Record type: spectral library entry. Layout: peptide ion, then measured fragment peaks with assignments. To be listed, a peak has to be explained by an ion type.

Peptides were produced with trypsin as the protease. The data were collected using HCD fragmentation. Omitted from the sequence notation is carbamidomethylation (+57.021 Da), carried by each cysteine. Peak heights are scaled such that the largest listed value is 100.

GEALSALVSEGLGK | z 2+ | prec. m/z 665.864
143.118   9.3 "internal-GL-CO"
147.112   21.0 "y1"
157.134   13.3 "internal-AL-CO"
159.076   21.3 "a2"
171.112   5.9 "internal-GL"
173.128   38.3 "internal-LS-CO"
185.128   7.7 "internal-AL"
187.071   70.1 "b2"
187.107   6.1 "y2-NH3"
201.088   5.5 "internal-EA"
201.123   21.0 "internal-LS"
204.134   20.5 "y2"
228.134   8.3 "internal-GLG"
230.113   6.9 "a3"
254.149   7.1 "internal-ALS-H2O"
256.093   4.7 "internal-SEG-H2O"
258.109   85.3 "b3"
272.161   19.0 "internal-ALS"
274.104   14.6 "internal-SEG"
343.199   5.7 "internal-ALSA"
374.239   25.2 "y4"
503.285   8.8 "y5"
511.251   6.3 "b6-H2O"
529.258   6.1 "b6"
590.315   58.7 "y6"
689.384   49.0 "y7"
802.471   32.8 "y8"
873.497   37.2 "y9"
960.535   100.0 "y10"
1073.620   17.1 "y11"
Certainty: secure

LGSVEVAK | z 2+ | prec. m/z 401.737
143.118   12.8 "a2"
147.112   17.3 "y1"
159.112   8.5 "internal-SV-CO"
171.112   21.0 "b2"
187.108   7.2 "internal-SV"
200.138   3.3 "y2-H2O"
201.123   5.3 "y2-NH3"
218.149   24.1 "y2"
226.118   9.9 "internal-GSV-H2O"
229.118   10.0 "internal-VE"
240.133   5.5 "b3-H2O"
244.128   3.5 "internal-GSV"
258.143   14.7 "b3"
300.155   2.0 "internal-EVA"
316.149   11.1 "internal-SVE"
317.217   17.8 "y3"
328.186   4.4 "internal-VEV"
336.190   1.8 "y7-H2O^2"
373.170   19.3 "internal-GSVE"
415.218   3.6 "internal-SVEV"
428.251   7.5 "y4-H2O"
446.259   18.0 "y4"
486.256   2.0 "b5"
545.326   8.6 "y5"
632.360   35.1 "y6"
671.373   14.4 "y7-H2O"
689.381   100.0 "y7"
Certainty: secure

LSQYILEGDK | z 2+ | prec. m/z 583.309
147.113   47.8 "y1"
173.128   67.5 "a2"
201.123   37.5 "b2"
215.138   5.3 "internal-LE-CO"
216.097   21.0 "internal-SQ"
243.134   7.0 "internal-LE"
249.159   6.2 "internal-YI-CO"
262.139   7.1 "y2"
277.155   7.1 "internal-YI"
292.129   6.3 "internal-QY"
311.171   14.3 "b3-H2O"
319.161   61.3 "y3"
379.162   18.2 "internal-SQY"
415.185   6.1 "internal-LEGD"
430.192   22.7 "y4-H2O"
448.203   53.2 "y4"
464.253   5.7 "a4"
492.245   6.5 "b4"
561.288   86.9 "y5"
674.372   62.0 "y6"
837.435   100.0 "y7"
948.462   33.4 "y8-NH3"
965.491   24.7 "y8"
1035.505   19.7 "y9-NH3"
1052.523   61.4 "y9"
Certainty: secure

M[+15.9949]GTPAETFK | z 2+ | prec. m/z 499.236
141.065   26.8 "b2-CH4SO"
147.112   24.6 "y1"
169.097   12.1 "internal-PA"
177.069   3.8 "a2"
201.085   2.4 "internal-AE"
205.064   72.5 "b2"
242.113   20.3 "b3-CH4SO"
270.145   2.9 "internal-TPA"
294.181   14.0 "y2"
298.139   18.6 "internal-PAE"
306.111   6.2 "b3"
346.684   25.9 "y6^2"
388.203   6.1 "y7-H2O^2"
395.228   25.1 "y3"
399.188   13.6 "internal-TPAE"
467.238   14.9 "parent-CH4SO^2"
506.262   3.4 "y4-H2O"
524.271   6.2 "y4"
546.257   5.5 "internal-PAETF"
595.310   17.3 "y5"
674.351   4.8 "y6-H2O"
692.360   100.0 "y6"
Certainty: secure

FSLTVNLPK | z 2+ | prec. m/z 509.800
147.113   26.5 "y1"
173.129   35.2 "internal-SL-CO"
197.129   5.6 "internal-LT-H2O"
201.124   28.8 "internal-SL"
207.112   88.5 "a2"
214.119   5.8 "internal-VN"
215.138   16.1 "internal-LT"
217.097   15.2 "b2-H2O"
226.155   8.3 "y2-H2O"
228.132   4.8 "internal-NL"
235.107   40.9 "b2"
244.165   100.0 "y2"
297.156   3.9 "internal-TVN-H2O"
315.166   31.1 "internal-TVN"
327.205   4.5 "y6-H2O^2"
330.182   7.5 "b3-H2O"
357.250   15.3 "y3"
428.252   22.5 "internal-LTVN"
471.291   25.7 "y4"
570.362   27.5 "y5"
671.409   74.5 "y6"
784.489   61.5 "y7"
853.507   5.7 "y8-H2O"
871.522   53.1 "y8"
Certainty: secure